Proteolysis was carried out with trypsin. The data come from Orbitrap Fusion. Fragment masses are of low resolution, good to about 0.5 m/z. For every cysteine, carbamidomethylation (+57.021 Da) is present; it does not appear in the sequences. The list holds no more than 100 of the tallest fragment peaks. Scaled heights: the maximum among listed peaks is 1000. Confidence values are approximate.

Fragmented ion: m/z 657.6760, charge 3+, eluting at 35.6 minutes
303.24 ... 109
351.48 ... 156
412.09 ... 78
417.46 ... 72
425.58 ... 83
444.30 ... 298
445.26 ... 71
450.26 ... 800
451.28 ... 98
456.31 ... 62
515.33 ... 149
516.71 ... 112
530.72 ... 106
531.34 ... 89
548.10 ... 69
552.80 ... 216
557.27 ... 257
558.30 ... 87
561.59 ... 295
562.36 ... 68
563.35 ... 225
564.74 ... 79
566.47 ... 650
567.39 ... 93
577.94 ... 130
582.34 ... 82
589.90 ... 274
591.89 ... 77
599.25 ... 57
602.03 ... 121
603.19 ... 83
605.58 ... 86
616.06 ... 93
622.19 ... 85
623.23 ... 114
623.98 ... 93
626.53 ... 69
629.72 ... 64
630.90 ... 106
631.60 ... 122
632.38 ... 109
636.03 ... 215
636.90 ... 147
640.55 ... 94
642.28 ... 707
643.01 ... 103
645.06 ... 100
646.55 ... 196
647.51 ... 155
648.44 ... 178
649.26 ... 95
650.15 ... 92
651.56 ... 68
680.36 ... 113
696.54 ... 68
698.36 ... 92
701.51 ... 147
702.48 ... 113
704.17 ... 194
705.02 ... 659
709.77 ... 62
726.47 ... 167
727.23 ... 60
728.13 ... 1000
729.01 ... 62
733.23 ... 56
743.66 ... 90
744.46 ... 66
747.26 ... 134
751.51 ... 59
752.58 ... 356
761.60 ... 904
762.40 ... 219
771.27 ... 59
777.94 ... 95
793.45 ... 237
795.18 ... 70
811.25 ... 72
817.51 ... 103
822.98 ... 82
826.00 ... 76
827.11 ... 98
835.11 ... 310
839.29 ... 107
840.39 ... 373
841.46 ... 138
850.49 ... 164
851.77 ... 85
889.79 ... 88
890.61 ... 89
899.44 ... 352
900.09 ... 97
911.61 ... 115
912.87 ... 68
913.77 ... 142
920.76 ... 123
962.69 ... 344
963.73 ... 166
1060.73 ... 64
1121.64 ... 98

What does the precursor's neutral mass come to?
The m/z less the proton mass (1.00728), all multiplied by 3, is 1970.006 Da.

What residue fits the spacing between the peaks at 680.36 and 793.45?
Peak-to-peak difference 113.09; matches leucine or isoleucine (L/I), residue mass 113.08.

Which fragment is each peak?
303.24,y2+
450.26,y3+
563.35,y4+
726.47,y5+
840.39,y6+
911.61,y7+
456.31,y7++
1121.64,y9+
561.59,y9++
589.90,y10++
646.55,y11++
680.36,b6+
793.45,b7+
850.49,b8+
1060.73,b10+
530.72,b10++
566.47,b11++
705.02,b13++
761.60,b14++
835.11,b15++
899.44,b16++
752.58,b14-H2O++
826.00,b15-H2O++
451.28,y3+ M+1
841.46,y6+ M+1

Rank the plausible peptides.
RSDSFSIGPIANYLFQR
Posterior probability: 0.99

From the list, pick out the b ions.
b6, b7, b8, b10, b11, b13, b14, b15 and b16.

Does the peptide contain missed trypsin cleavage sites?
1 skipped, after R1.